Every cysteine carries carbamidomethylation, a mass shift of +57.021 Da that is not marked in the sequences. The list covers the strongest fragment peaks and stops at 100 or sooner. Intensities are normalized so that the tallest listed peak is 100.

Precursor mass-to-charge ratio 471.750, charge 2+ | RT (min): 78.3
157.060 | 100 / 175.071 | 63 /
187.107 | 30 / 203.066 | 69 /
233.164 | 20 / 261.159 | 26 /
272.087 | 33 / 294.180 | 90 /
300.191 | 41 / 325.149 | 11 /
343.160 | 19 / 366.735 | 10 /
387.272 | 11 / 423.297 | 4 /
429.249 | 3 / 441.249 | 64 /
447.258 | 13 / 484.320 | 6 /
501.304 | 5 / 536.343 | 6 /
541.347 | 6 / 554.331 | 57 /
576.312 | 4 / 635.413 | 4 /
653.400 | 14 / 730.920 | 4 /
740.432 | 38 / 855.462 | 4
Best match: SDSVLFFK
P(correct): 99%
Chemical formula: C45H67N9O13
Calculated monoisotopic mass: 941.4858 Da
Matched intensity: 74%
Bond coverage: 6 of 7
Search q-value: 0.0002
Cleavage: one end was not made by the enzyme
Order not shown by the fragments: F7-K8
Marked peaks:
294.180 → y2
203.066 → b2
441.249 → y3
175.071 → a2
554.331 → y4
300.191 → internal SVL
740.432 → y6
272.087 → b3-H2O
187.107 → internal SV
261.159 → internal LF
233.164 → internal LF-CO
653.400 → y5
447.258 → internal SVLF
855.462 → y7

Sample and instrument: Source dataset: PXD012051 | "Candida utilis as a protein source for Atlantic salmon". Species: Salmo salar. Digested with trypsin. The data come from Q Exactive.